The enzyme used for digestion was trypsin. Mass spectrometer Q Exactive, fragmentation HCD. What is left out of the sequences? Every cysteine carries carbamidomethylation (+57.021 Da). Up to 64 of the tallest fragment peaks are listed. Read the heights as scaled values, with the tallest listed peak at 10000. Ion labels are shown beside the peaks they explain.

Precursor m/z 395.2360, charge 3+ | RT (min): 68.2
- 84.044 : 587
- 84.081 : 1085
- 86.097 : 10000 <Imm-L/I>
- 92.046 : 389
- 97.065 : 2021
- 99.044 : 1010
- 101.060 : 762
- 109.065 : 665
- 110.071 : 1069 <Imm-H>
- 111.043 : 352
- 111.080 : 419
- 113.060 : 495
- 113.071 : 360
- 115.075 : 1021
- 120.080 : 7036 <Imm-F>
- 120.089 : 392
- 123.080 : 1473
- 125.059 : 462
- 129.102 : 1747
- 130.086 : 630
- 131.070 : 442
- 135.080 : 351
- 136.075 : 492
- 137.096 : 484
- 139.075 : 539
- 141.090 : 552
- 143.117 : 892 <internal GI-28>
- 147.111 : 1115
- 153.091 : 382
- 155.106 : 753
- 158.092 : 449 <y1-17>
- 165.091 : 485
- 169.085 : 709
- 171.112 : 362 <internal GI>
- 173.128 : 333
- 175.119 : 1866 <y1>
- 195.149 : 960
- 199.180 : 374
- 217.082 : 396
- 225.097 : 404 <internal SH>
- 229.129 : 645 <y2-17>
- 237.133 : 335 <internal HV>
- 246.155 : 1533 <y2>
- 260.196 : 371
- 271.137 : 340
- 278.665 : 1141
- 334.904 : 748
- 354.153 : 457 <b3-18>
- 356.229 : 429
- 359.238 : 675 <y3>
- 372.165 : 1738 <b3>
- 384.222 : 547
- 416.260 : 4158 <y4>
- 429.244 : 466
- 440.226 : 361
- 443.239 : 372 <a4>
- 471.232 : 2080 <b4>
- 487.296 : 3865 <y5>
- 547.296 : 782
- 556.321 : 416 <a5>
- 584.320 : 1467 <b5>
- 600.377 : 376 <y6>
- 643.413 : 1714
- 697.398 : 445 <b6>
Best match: FSHVLIAGIAR, confident, 99%
Modified residues: none
Backbone bonds with an ion: 8 of 10
Termini: one end was not made by the enzyme
Residues the ladder does not order: F1-H3